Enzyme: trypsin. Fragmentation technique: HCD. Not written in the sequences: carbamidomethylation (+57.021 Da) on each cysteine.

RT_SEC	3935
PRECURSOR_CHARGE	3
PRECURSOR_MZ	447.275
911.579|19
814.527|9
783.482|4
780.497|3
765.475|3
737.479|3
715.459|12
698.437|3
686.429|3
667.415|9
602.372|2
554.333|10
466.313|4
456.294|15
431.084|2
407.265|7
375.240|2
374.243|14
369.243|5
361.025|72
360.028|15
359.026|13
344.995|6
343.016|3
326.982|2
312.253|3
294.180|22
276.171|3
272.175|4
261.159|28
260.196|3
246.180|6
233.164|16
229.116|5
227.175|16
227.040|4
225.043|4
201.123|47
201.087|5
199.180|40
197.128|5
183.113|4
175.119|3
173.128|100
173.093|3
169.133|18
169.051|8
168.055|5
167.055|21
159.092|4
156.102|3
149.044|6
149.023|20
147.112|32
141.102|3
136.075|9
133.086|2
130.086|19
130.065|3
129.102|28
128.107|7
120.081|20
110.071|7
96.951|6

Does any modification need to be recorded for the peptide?
Negative.

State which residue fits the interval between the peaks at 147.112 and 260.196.
Gap: 113.084 | Match: leucine or isoleucine (L/I) | Residue mass: 113.084

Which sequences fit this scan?
SLDLPVLRWLK
Posterior probability: 0.99

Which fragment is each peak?
a2: 173.128
b2: 201.123
y1: 147.112
y1-H2O: 129.102
y1-NH3: 130.086
y7: 911.579
y7 2+: 456.294
y5: 715.459
y6: 814.527
immonium W: 159.092
b2-H2O: 183.113
internal PVLR: 466.313
internal PVLRWL: 765.475
y2: 260.196
y5-NH3: 698.437
y4: 602.372

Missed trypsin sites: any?
Total missed: 1 (after R8).

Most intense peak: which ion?
It is a2 at m/z 173.128: the first 2 residues (SL), charge 1+, minus CO.